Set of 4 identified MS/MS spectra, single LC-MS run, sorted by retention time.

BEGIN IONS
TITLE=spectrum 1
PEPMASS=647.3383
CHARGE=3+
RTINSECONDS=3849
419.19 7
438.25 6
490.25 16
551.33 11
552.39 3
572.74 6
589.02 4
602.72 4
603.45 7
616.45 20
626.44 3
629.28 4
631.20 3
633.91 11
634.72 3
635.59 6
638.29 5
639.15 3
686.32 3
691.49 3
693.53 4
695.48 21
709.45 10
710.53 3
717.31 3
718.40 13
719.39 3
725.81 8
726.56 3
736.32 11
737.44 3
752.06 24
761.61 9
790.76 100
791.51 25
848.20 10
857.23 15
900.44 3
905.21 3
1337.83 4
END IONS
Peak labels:
* 419.19 = y3
* 438.25 = b5
* 490.25 = y4
* 551.33 = b6
* 552.39 = b6 13C
* 572.74 = y10++
* 616.45 = y11++
* 686.32 = y13-H2O++
* 691.49 = b8-H2O
* 695.48 = y13++
* 709.45 = b8
* 710.53 = b8 13C
* 718.40 = y6
* 719.39 = y6 13C
* 725.81 = b15++
* 752.06 = y14++
* 761.61 = b16++
* 848.20 = y16-H2O++
* 857.23 = y16++
* 900.44 = y8-H2O
* 1337.83 = b14
Best hit: AGVPIIGTSPESIDLAEDR - confident
Molecular formula: C83H138N22O31
Calculated mass: 1938.9898 Da
Cleavages seen: 9 of 18
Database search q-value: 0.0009

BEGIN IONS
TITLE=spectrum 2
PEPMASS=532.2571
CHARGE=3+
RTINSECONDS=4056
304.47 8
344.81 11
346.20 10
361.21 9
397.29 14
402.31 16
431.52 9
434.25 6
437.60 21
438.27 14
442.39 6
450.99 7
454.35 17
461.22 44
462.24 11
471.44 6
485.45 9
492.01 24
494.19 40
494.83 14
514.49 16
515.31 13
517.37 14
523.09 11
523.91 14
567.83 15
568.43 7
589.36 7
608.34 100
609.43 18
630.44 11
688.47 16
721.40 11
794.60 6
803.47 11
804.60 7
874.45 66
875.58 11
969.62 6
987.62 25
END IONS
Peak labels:
* 346.20 = y3
* 361.21 = a3 or y6++
* 402.31 = b7++
* 454.35 = y8++
* 461.22 = y4
* 462.24 = y4 13C
* 485.45 = b9-H2O++
* 494.19 = b9++
* 567.83 = b10++
* 589.36 = b5
* 608.34 = y5
* 609.43 = y5 13C
* 688.47 = b6
* 721.40 = y6
* 803.47 = b7
* 804.60 = b7 13C
* 874.45 = b8
* 875.58 = b8 13C
* 969.62 = b9-H2O
* 987.62 = b9
Best hit: M[Oxidation]LQEAVDALFDNGR - confident
Molecular formula: C67H107N19O24S
Calculated mass: 1593.7457 Da
Cleavages seen: 7 of 13
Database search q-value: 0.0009

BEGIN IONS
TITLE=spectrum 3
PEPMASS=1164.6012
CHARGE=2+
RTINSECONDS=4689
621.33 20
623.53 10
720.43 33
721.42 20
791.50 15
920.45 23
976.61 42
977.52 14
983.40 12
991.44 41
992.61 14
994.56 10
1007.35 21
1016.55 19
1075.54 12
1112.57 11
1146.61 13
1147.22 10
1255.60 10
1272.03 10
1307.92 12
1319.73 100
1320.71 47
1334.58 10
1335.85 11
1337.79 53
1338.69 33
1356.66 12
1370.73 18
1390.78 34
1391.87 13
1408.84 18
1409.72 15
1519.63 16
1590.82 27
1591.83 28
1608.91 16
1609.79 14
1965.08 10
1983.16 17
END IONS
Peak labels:
* 621.33 = b6
* 720.43 = b7
* 721.42 = b7 13C
* 791.50 = b8
* 920.45 = b9
* 991.44 = b10
* 992.61 = b10 13C
* 994.56 = y10
* 1075.54 = y11-H2O
* 1334.58 = b13
* 1337.79 = y13
* 1338.69 = y13 13C
* 1408.84 = y14
* 1409.72 = y14 13C
* 1590.82 = y16-H2O
* 1591.83 = y16-H2O 13C
* 1608.91 = y16
* 1609.79 = y16 13C
* 1965.08 = b20-NH3
Best hit: [Gln->pyro-Glu]-QSVPLLVAEAPFVGTGM[Oxidation]EGVTAR - probable
Molecular formula: C103H166N26O33S
Calculated mass: 2327.1831 Da
Cleavages seen: 6 of 22
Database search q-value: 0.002

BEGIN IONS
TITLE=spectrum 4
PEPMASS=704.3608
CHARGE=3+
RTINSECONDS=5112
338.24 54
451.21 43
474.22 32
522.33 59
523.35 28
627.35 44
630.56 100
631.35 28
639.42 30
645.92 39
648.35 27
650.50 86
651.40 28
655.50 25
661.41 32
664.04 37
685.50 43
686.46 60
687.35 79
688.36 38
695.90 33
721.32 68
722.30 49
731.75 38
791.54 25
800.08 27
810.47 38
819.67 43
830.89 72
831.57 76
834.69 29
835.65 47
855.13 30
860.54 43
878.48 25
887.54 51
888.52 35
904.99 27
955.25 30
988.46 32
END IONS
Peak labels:
* 338.24 = y2
* 451.21 = y3
* 474.22 = b5
* 522.33 = y4
* 639.42 = b14++
* 650.50 = y5
* 651.40 = y5 13C
* 695.90 = b15++
* 721.32 = y6
* 731.75 = b16++
* 819.67 = y16++
* 830.89 = b18++
* 834.69 = y7
* 855.13 = y17++
* 878.48 = b19-H2O++
* 887.54 = b19++
Best hit: TSDVAGDGTTTATVLAQAIYR - confident
Molecular formula: C89H147N25O34
Calculated mass: 2110.0542 Da
Cleavages seen: 8 of 20
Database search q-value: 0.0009

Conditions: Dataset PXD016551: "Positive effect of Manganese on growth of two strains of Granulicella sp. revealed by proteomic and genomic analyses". organism=Granulicella sp. The sample: strain: WH15; genome: CP042596; material: cells (cytosolic protein extract); time: day 4 of growth; medium: PSYL5 medium. The proteins were cleaved with trypsin. Run on LTQ Orbitrap Velos, fragmented with CID. Fragment masses are of low resolution, good to about 0.5 m/z.